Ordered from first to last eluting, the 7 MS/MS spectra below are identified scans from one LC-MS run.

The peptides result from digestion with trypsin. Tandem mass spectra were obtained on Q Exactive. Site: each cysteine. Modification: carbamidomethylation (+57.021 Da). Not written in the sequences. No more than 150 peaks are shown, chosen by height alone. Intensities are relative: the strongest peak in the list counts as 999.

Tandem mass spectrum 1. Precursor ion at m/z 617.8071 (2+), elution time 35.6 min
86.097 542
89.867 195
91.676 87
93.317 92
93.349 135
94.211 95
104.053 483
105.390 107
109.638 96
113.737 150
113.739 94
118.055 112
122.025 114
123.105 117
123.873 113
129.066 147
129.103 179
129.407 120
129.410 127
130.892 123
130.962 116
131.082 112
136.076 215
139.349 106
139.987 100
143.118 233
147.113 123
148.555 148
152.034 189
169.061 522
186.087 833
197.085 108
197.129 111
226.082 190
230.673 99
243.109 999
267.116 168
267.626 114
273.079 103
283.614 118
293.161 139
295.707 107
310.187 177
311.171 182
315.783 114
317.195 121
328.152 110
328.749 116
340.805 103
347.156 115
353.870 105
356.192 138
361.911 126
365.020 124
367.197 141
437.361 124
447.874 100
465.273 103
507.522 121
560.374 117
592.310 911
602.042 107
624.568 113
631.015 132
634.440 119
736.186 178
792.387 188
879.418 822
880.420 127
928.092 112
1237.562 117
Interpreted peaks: [(147.113, "y(1) +K"), (367.197, "y(3) +GY"), (592.310, "y(5) +PQ"), (792.387, "y(7) +AE"), (879.418, "y(8) +S"), (186.087, "b(2) +GQ"), (243.109, "b(3) +G"), (356.192, "b(4) +I"), (129.103, "y(1)-H2O"), (169.061, "b(2)-NH3"), (226.082, "b(3)-NH3"), (86.097, "immonium L/I"), (136.076, "immonium Y"), (880.420, "y(8) iso1")]
Candidate peptides: {"GQGISAEPQGYK": "99%"}
Bonds covered: 7 of 11; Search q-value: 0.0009; Precursor neutral mass: 1233.600 Da

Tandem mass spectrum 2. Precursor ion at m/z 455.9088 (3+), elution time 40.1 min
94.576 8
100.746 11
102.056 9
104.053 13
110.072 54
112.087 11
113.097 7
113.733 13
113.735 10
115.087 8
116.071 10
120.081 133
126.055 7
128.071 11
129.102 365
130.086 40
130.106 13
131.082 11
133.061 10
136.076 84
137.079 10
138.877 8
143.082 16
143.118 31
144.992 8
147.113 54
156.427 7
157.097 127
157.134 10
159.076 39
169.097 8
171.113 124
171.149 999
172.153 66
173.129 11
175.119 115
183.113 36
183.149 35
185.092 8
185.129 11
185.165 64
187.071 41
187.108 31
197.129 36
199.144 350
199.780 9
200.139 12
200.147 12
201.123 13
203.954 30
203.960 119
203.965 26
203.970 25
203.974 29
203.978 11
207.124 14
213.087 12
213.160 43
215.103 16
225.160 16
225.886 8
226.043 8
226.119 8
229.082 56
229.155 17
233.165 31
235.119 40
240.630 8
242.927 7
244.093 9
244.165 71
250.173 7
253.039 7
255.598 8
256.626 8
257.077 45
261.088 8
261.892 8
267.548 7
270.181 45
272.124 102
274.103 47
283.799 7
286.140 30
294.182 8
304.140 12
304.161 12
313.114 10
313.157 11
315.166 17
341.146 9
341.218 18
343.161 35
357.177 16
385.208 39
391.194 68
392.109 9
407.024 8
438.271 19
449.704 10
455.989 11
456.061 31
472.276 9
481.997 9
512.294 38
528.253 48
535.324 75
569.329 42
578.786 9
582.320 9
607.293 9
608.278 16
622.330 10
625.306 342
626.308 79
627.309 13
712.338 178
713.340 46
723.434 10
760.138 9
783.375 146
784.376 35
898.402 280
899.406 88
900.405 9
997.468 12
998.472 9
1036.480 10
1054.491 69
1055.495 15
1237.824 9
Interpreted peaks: [(175.119, "y(1) +R"), (304.161, "y(2) +E"), (391.194, "y(3) +S"), (528.253, "y(4) +H"), (625.306, "y(5) +P"), (313.157, "y(5)++"), (712.338, "y(6) +S"), (783.375, "y(7) +A"), (898.402, "y(8) +D"), (449.704, "y(8)++"), (997.468, "y(9) +V"), (1054.491, "y(10) +G"), (199.144, "b(2) +VV"), (607.293, "y(5)-H2O"), (608.278, "y(5)-NH3"), (1036.480, "y(10)-H2O"), (171.149, "a(2)"), (129.102, "int(GV-CO)"), (131.082, "int(AS-CO)"), (143.118, "int(LG-CO)"), (157.097, "int(GV)"), (159.076, "int(AS)"), (171.113, "int(LG)"), (185.092, "int(SP)"), (185.165, "int(VL-CO)"), (187.071, "int(DA)"), (187.108, "int(VD-CO)"), (207.124, "int(PH-CO)"), (213.160, "int(VL)"), (215.103, "int(VD)"), (235.119, "int(PH)"), (270.181, "int(VLG)"), (272.124, "int(GVD)"), (274.103, "int(DAS)"), (286.140, "int(VDA)"), (343.161, "int(GVDA)"), (385.208, "int(LGVD)"), (102.056, "immonium E"), (110.072, "immonium H"), (112.087, "immonium R-NH3"), (130.106, "int(GV-CO) iso1"), (172.153, "a(2) iso1"), (200.147, "b(2) iso1"), (626.308, "y(5) iso1"), (627.309, "y(5) iso2"), (713.340, "y(6) iso1"), (784.376, "y(7) iso1"), (899.406, "y(8) iso1"), (900.405, "y(8) iso2"), (998.472, "y(9) iso1"), (1055.495, "y(10) iso1")]
Candidate peptides: {"VVLGVDASPHSER": "99%"}
Bonds covered: 11 of 12; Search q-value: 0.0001; Precursor neutral mass: 1364.705 Da

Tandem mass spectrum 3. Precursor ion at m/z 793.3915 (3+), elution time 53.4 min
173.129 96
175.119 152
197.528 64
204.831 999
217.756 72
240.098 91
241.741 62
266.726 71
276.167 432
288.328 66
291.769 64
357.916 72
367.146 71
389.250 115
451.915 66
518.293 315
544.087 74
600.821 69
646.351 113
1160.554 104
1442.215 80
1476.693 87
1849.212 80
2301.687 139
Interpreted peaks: [(175.119, "y(1) +R"), (276.167, "y(2) +T"), (389.250, "y(3) +I"), (518.293, "y(4) +E"), (646.351, "y(5) +Q"), (1160.554, "y(9)"), (1476.693, "b(14)"), (173.129, "a(2)")]
Candidate peptides: {"SLGRPFATDTTAEEQQQEITR": "90%"}
Bonds covered: 7 of 20; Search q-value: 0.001; Precursor neutral mass: 2377.153 Da

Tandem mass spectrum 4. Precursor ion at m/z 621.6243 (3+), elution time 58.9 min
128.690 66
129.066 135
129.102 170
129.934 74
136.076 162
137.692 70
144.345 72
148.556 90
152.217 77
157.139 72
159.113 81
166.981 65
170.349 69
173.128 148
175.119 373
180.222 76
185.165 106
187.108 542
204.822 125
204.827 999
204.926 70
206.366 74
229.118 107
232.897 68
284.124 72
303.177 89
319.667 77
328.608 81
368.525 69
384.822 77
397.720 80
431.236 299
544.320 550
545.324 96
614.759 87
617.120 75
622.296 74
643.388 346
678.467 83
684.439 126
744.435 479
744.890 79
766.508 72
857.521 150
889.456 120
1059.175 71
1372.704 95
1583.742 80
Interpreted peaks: [(175.119, "y(1) +R"), (303.177, "y(2) +Q"), (431.236, "y(3) +Q"), (544.320, "y(4) +L"), (643.388, "y(5) +V"), (744.435, "y(6) +T"), (857.521, "y(7) +L"), (129.066, "b(2) +GA"), (545.324, "y(4) iso1")]
Candidate peptides: {"GANEDM[Oxidation]ENELTVLQQR": "99%"}
Bonds covered: 8 of 15; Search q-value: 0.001; Precursor neutral mass: 1861.851 Da

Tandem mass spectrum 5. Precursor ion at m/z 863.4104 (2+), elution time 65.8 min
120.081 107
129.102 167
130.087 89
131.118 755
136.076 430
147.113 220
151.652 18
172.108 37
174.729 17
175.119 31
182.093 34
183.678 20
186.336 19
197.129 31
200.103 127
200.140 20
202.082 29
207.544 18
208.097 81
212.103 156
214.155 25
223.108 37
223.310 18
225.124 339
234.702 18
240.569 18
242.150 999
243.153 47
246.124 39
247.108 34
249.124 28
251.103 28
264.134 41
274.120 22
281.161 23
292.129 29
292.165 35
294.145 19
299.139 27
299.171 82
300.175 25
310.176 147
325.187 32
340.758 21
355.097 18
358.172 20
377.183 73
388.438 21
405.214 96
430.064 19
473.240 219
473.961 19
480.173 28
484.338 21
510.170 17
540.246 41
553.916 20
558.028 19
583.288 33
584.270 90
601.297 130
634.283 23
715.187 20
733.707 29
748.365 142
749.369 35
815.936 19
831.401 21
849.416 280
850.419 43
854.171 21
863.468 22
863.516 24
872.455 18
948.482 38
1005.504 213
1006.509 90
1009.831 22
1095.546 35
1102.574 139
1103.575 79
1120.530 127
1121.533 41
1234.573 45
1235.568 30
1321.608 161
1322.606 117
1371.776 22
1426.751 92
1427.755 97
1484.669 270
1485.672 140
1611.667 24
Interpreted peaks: [(147.113, "y(1) +K"), (310.176, "y(2) +Y"), (473.240, "y(3) +Y"), (601.297, "y(4) +Q"), (748.365, "y(5) +F"), (849.416, "y(6) +T"), (948.482, "y(7) +V"), (1005.504, "y(8) +G"), (1120.530, "y(9) +D"), (1234.573, "y(10) +N"), (1321.608, "y(11) +S"), (1484.669, "y(12) +Y"), (242.150, "b(2) +LQ"), (405.214, "b(3) +Y"), (129.102, "y(1)-H2O"), (130.087, "y(1)-NH3"), (292.165, "y(2)-H2O"), (583.288, "y(4)-H2O"), (584.270, "y(4)-NH3"), (831.401, "y(6)-H2O"), (225.124, "b(2)-NH3"), (214.155, "a(2)"), (202.082, "int(SN)"), (223.108, "int(YS-CO)"), (249.124, "int(TF)"), (251.103, "int(YS)"), (264.134, "int(QY-CO)"), (292.129, "int(QY)"), (377.183, "int(TFQ)"), (480.173, "int(YSND)"), (540.246, "int(TFQY)"), (120.081, "immonium F"), (136.076, "immonium Y"), (243.153, "b(2) iso1"), (749.369, "y(5) iso1"), (850.419, "y(6) iso1"), (1006.509, "y(8) iso1"), (1121.533, "y(9) iso1"), (1235.568, "y(10) iso1"), (1322.606, "y(11) iso1"), (1485.672, "y(12) iso1")]
Candidate peptides: {"LQYSNDGVTFQYYK": "99%"}
Bonds covered: 12 of 13; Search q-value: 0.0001; Precursor neutral mass: 1724.806 Da

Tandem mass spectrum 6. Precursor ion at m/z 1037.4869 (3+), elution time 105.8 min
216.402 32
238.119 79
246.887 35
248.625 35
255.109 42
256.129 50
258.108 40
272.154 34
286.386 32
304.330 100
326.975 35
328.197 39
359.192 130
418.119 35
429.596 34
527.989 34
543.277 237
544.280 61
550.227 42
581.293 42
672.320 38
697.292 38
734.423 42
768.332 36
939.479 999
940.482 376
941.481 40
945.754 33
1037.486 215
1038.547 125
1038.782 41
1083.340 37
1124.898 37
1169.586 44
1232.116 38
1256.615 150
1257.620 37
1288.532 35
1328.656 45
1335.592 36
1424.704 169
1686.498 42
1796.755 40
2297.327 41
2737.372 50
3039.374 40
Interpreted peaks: [(359.192, "y(3) +PDK"), (543.277, "y(5) +PS"), (672.320, "y(6) +E"), (939.479, "y(9) +PGI"), (1169.586, "y(11) +MV"), (1256.615, "y(12) +S"), (1424.704, "y(14) +PA"), (550.227, "b(5)"), (697.292, "b(6) +F"), (768.332, "b(7) +A"), (255.109, "b(3)-H2O"), (1037.486, "prec+++"), (238.119, "int(PAS-H2O)"), (256.129, "int(PAS)"), (258.108, "int(EQ)"), (581.293, "int(PGIEPS)"), (544.280, "y(5) iso1"), (940.482, "y(9) iso1"), (941.481, "y(9) iso2"), (1257.620, "y(12) iso1")]
Candidate peptides: {"NASNYFAEIEQSAFNPASMVPGIEPSPDK": "90%"}
Bonds covered: 10 of 28; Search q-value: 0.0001; Precursor neutral mass: 3109.439 Da

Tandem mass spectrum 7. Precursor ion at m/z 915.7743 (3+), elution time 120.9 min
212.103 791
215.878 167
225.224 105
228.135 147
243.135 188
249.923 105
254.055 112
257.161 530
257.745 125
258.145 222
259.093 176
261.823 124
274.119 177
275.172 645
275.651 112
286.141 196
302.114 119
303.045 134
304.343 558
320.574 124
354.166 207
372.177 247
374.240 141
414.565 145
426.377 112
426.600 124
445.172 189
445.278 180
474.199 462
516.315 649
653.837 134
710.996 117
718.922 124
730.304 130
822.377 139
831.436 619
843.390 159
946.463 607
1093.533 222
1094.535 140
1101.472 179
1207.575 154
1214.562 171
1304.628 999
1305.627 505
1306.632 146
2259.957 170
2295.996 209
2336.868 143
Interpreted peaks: [(275.172, "y(2) +QK"), (374.240, "y(3) +V"), (445.278, "y(4) +A"), (516.315, "y(5) +A"), (831.436, "y(7) +WE"), (946.463, "y(8) +D"), (1093.533, "y(9) +F"), (1207.575, "y(10) +N"), (1304.628, "y(11) +P"), (286.141, "b(3) +GLD"), (730.304, "b(6) +WEE"), (843.390, "b(7) +L"), (1101.472, "b(9) +EE"), (1214.562, "b(10) +L"), (257.161, "y(2)-H2O"), (258.145, "a(3)"), (212.103, "int(NP)"), (228.135, "int(LN)"), (243.135, "int(EL)"), (259.093, "int(EE)"), (274.119, "int(DW-CO)"), (302.114, "int(DW)"), (354.166, "int(EEL-H2O)"), (372.177, "int(EEL)"), (445.172, "int(WEE)"), (474.199, "int(PNFD)"), (1094.535, "y(9) iso1"), (1305.627, "y(11) iso1"), (1306.632, "y(11) iso2")]
Candidate peptides: {"GLDWEELEELLNPNFDWEAAVQK": "99%"}
Bonds covered: 14 of 22; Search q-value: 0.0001; Precursor neutral mass: 2744.301 Da